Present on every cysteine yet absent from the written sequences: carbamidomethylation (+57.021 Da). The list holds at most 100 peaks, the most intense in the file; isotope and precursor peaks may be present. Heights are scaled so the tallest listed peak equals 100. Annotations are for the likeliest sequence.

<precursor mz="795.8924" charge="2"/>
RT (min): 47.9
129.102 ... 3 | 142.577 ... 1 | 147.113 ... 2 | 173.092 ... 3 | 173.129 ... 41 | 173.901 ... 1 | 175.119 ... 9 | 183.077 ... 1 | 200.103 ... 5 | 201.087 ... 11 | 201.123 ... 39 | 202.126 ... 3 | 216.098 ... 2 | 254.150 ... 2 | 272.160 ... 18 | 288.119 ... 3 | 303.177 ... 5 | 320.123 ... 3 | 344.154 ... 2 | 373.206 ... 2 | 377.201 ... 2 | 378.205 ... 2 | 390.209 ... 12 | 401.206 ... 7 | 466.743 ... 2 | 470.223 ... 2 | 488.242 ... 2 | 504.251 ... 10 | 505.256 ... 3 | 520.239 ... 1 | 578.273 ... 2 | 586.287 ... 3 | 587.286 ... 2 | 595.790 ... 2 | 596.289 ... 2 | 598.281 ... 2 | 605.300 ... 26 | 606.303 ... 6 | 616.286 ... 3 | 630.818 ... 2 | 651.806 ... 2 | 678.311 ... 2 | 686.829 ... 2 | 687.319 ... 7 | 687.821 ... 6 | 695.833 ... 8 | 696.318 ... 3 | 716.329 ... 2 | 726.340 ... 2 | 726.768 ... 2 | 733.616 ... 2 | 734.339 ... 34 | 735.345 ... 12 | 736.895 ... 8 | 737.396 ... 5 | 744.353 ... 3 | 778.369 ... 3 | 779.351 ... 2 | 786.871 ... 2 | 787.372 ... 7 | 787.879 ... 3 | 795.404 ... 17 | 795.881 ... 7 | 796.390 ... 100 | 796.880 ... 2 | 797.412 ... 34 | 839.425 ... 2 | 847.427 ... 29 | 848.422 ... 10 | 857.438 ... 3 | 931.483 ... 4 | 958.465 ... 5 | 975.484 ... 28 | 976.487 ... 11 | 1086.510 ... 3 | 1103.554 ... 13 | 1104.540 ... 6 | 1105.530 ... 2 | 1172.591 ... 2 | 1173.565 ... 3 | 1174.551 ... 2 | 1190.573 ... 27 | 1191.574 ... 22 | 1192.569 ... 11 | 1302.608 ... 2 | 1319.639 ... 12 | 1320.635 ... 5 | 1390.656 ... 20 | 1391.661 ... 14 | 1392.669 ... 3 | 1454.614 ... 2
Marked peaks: y1 175.119 | y2 303.177 | y3 390.209 | y4 504.251 | y5 605.300 | y6 734.339 | y7 847.427 | y8 975.484 | y9 1103.554 | y10 1190.573 | y10++ 595.790 | y12 1390.656 | y12++ 695.833 | b2 201.123 | b3 272.160 | b4 401.206 | b6 616.286 | b7 744.353 | b8 857.438 | y6-H2O 716.329 | y8-NH3 958.465 | y9-NH3 1086.510 | y11-NH3++ 651.806 | y12-H2O++ 686.829 | y12-NH3++ 687.319 | b3-H2O 254.150 | b5-H2O 470.223 | b6-H2O 598.281 | b7-H2O 726.340 | b8-H2O 839.425 | a2 173.129 | a4 373.206 | precursor-NH3++ 787.372 | int(AQ[Deamidated]-CO) 173.092 | int(AQ[Deamidated]) 201.087 | int(SQ) 216.098 | int(AQ[Deamidated]S) 288.119 | int(SQQ) 344.154 | b2 M+1 202.126 | y4 M+1 505.256 | y10++ M+1 596.289 | y5 M+1 606.303 | y12-NH3++ M+1 687.821 | y6 M+1 735.345 | precursor-NH3++ M+1 787.879 | y8 M+1 976.487 | y10 M+1 1191.574 | y10 M+2 1192.569 | y12 M+1 1391.661 | y12 M+2 1392.669
Candidate: TVAQ[Deamidated]SQQLETNSQR [99%]
Formula: C63H107N21O27
Monoisotopic mass: 1589.7645 Da
Mass error: +3.6 ppm
Explained intensity: 64%
Protein match: Replication factor C subunit 3 (RFC3, P40938)
Position in protein: 114-127
Taxon: Homo sapiens
Measured neutral mass: 1589.770 Da
Residues whose order the peaks leave open: T1-V2

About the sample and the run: The sample comes from Homo sapiens. The sample: material: glioblastoma cell line cells. The experiment used HCD for fragmentation.